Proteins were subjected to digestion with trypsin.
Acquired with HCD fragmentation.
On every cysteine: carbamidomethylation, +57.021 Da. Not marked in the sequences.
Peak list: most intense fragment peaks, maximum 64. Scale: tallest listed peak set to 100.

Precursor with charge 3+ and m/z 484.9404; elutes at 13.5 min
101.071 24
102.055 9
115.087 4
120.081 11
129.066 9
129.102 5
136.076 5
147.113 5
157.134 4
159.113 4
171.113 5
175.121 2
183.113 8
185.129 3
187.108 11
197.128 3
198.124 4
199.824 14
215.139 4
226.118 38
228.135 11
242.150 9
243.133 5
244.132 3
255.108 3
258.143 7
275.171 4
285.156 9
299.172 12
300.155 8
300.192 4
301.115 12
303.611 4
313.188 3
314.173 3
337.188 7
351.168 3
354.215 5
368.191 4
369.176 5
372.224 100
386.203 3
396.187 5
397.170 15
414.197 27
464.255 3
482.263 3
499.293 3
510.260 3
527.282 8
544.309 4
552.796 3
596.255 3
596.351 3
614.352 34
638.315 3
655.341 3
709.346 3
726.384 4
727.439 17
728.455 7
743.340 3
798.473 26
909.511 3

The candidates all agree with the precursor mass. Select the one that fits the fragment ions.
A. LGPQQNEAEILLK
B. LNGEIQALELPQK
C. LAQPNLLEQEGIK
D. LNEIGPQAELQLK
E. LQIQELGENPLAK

LNGEIQALELPQK, candidate B.

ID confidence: 0.99
Marked peaks:
- y3, 372.224
- PQ internal, 226.118
- y5, 614.352
- b4, 414.197
- y7, 798.473
- Q immonium, 101.071
- y6, 727.439
- b4-17, 397.170
- NGE internal, 301.115
- b2, 228.135
- b3, 285.156
- E immonium, 102.055
- IQ internal, 242.150
- b5, 527.282
- GEI internal, 300.155
- y2-17, 258.143
- y1, 147.113
- b4-18, 396.187
- y1-18, 129.102
- EI internal, 243.133
- y3-18, 354.215
- y2, 275.171
- AL-28 internal, 157.134
- PQ-28 internal, 198.124
- EI-28 internal, 215.139
- b7, 726.384
- b5-17, 510.260
- AL internal, 185.129
- b7-17, 709.346
- a4, 386.203
- b6-17, 638.315
- y8-17, 909.511
- ALE internal, 314.173
- b6, 655.341
- IQA internal, 313.188